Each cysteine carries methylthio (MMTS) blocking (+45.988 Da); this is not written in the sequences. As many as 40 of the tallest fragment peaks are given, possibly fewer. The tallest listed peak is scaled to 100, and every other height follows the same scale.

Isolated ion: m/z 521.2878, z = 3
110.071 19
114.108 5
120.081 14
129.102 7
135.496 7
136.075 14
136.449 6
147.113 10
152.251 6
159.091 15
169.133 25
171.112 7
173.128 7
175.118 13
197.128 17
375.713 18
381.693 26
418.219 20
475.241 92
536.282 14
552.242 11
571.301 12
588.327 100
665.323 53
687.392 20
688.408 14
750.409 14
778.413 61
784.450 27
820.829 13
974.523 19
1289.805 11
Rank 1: LGVEHEIPVLGGWR
Chance of being right: 99%
PTMs: none; Formula: C72H112N20O19; Theoretical neutral mass: 1560.8413 Da; Bonds covered: 9 of 13
Marked peaks: 110.071 (immonium H), 159.091 (immonium W), 169.133 (int PV-CO), 171.112 (b2+), 175.118 (y1+), 197.128 (int PV), 418.219 (y3+), 475.241 (y4+), 536.282 (b5+), 571.301 (y5-NH3+), 588.327 (y5+), 665.323 (b6+), 687.392 (y6+), 750.409 (a7+), 778.413 (b7+), 784.450 (y7+), 974.523 (b9+)

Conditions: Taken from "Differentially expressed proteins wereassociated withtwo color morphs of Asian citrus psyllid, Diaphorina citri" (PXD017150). The sample analysed here came from Diaphorina citri. Proteolytic enzyme: trypsin. MS/MS acquired on Q Exactive.